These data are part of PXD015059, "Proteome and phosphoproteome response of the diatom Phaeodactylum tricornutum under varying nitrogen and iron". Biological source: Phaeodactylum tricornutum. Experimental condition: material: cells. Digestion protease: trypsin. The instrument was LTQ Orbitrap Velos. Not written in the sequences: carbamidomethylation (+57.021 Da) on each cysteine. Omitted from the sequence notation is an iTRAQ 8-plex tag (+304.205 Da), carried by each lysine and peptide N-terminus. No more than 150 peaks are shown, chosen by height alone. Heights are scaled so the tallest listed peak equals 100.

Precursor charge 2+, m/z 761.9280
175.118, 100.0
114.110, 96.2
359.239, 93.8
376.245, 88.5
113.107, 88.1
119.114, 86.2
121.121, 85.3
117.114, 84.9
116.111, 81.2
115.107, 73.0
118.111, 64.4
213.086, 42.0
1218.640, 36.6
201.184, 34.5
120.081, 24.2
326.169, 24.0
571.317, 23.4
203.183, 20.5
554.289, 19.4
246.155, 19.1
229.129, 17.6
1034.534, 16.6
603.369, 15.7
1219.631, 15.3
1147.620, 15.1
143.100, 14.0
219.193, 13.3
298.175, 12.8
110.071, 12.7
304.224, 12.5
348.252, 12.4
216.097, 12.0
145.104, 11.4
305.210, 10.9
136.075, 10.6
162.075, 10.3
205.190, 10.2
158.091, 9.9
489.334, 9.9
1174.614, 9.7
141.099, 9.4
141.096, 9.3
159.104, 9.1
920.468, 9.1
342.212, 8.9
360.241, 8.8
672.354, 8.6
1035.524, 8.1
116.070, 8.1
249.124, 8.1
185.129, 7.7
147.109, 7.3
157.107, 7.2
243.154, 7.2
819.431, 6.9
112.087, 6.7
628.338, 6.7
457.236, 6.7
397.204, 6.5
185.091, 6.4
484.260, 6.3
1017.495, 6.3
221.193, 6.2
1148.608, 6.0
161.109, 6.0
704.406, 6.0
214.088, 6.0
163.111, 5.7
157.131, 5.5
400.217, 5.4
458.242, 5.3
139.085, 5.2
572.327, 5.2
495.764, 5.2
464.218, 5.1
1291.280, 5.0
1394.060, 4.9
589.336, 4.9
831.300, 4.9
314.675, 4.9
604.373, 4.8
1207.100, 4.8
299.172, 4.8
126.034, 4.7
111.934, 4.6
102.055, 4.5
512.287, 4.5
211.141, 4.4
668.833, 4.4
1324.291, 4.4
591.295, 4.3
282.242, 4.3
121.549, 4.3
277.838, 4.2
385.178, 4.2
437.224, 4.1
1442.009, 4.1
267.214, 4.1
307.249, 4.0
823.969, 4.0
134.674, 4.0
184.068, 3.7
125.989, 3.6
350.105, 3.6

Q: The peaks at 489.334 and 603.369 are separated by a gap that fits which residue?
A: They sit 114.035 apart, and that matches asparagine (N) (residue mass 114.043).

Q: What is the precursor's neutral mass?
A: Evaluating 2 × (m/z − 1.00728) gives 1521.841 Da.

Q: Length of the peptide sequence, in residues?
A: Length: 11 residues.

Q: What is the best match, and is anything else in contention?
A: AINTFTPDIAR
Chance of being right: 99%

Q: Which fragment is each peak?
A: 175.118 [y1], 114.110 [reporter], 359.239 [y3], 376.245 [b1], 113.107 [reporter], 119.114 [reporter], 121.121 [reporter], 117.114 [reporter], 116.111 [reporter], 115.107 [reporter], 118.111 [reporter], 213.086 [int. PD], 326.169 [int. PDI], 571.317 [y5], 554.289 [y5-NH3], 246.155 [y2], 229.129 [y2-NH3], 1034.534 [y9], 603.369 [b3], 1147.620 [y10], 348.252 [a1], 216.097 [int. NT], 305.210 [whole tag], 158.091 [y1-NH3], 489.334 [b2], 920.468 [y8], 342.212 [y3-NH3], 360.241 [y3 13C], 672.354 [y6], 249.124 [int. TF], 185.129 [int. IA], 157.107 [y1-H2O], 819.431 [y7], 112.087 [imm R-NH3], 457.236 [y4-NH3], 397.204 [int. PDIA], 185.091 [int. PD-CO], 1017.495 [y9-NH3], 214.088 [int. PD 13C], 157.131 [int. IA-CO], 604.373 [b3 13C]

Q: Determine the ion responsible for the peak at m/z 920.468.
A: The peak at m/z 920.468 comes from y8, that is, the last 8 residues (TFTPDIAR), charge 1+.

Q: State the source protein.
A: Transketolase-like pyrimidine-binding domain-containing protein (PTTT1_LOCUS10508, A0A8J9SH34), residues 230 to 240.